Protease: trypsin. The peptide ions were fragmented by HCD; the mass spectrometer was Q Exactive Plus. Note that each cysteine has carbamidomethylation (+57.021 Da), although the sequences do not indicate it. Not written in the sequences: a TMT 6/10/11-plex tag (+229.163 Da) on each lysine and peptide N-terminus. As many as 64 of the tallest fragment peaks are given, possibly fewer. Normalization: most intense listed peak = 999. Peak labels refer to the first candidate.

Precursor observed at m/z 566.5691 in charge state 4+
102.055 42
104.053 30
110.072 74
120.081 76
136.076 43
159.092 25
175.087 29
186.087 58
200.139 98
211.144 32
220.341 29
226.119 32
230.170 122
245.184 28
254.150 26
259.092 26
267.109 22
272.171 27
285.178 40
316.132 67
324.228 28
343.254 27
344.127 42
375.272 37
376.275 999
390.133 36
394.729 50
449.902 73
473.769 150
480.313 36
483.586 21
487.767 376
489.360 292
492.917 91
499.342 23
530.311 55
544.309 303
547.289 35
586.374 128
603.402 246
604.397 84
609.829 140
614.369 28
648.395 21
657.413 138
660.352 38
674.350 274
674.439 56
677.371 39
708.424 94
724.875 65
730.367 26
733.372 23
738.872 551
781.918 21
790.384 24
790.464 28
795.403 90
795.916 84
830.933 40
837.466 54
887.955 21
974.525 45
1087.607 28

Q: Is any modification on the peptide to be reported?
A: No.

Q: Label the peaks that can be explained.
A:
376.275,y1
489.360,y2
245.184,y2^2
603.402,y3
674.439,y4
343.254,b1
480.313,b2
708.424,b4
837.466,b5
974.525,b6
487.767,b6^2
1087.607,b7
544.309,b7^2
609.829,b8^2
674.350,b9^2
449.902,b9^3
738.872,b10^2
492.917,b10^3
830.933,b12^2
887.955,b13^2
586.374,y3-NH3
657.413,y4-NH3
186.087,int. AN
259.092,int. EE
267.109,int. EH
390.133,int. MEE
102.055,immonium E
104.053,immonium M
110.072,immonium H
230.170,cleaved tag

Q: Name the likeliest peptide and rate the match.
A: {"LHIDEHLMEELANIK": "99%"}

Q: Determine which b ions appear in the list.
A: b1, b2, b4, b5, b6, b7, b8, b9, b10, b12 and b13.

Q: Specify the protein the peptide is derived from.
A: Signal recognition particle protein (ffh, A0A6P1ZKA0), residues 195 to 209.

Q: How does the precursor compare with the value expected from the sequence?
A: The expected m/z is 566.5685, making the error +1.1 ppm.